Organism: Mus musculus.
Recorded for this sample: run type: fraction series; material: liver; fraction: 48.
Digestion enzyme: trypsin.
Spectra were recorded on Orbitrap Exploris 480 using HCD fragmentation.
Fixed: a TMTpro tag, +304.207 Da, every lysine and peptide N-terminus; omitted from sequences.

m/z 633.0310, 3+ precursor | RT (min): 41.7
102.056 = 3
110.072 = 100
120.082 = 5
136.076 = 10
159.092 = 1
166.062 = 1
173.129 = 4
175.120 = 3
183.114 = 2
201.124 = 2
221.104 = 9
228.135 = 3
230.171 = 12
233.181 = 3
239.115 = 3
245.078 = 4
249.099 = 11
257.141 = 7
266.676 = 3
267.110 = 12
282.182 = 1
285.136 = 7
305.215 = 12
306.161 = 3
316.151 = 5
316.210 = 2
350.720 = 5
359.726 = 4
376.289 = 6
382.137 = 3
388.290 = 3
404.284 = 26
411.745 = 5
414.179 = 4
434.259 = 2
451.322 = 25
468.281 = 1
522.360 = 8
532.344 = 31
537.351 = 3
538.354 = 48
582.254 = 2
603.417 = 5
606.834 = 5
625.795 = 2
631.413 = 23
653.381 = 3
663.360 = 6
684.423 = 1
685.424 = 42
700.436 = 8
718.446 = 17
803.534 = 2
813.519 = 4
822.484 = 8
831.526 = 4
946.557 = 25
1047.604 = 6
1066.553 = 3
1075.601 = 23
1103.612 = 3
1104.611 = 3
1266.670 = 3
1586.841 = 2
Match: VQVSLDEHFSK (prob. 99%)
Modifications: only the fixed ones; Chemical formula: C73[13C]14H139N17[15N]4O25; Monoisotopic mass: 1896.0602 Da; Mass error: +5.8 ppm; Bonds covered: 10 of 10; Source protein: E3 ubiquitin-protein ligase UBR4 (Ubr4, A2AN08); Protein positions: 1130-1140; Neutral mass: 1896.071 Da
Ions assigned:
mz,ion
102.056,immonium E
110.072,immonium H
120.082,immonium F
173.129,int(SL-CO)
183.114,int(SL-H2O)
201.124,int(SL)
228.135,int(QV)
239.115,int(EH-CO)
245.078,int(DE)
249.099,int(EH-H2O)
257.141,int(HF-CO)
267.110,int(EH)
285.136,int(HF)
305.215,whole tag
316.151,int(SLD)
376.289,a1
382.137,int(DEH)
404.284,b1
411.745,y4(2+)
414.179,int(EHF)
451.322,y1
532.344,b2
538.354,y2
603.417,a3
606.834,b8(2+)
631.413,b3
685.424,y3
700.436,b4-H2O
718.446,b4
803.534,a5
813.519,b5-H2O
822.484,y4
831.526,b5
946.557,b6
1047.604,a7
1066.553,y6
1075.601,b7
1266.670,y8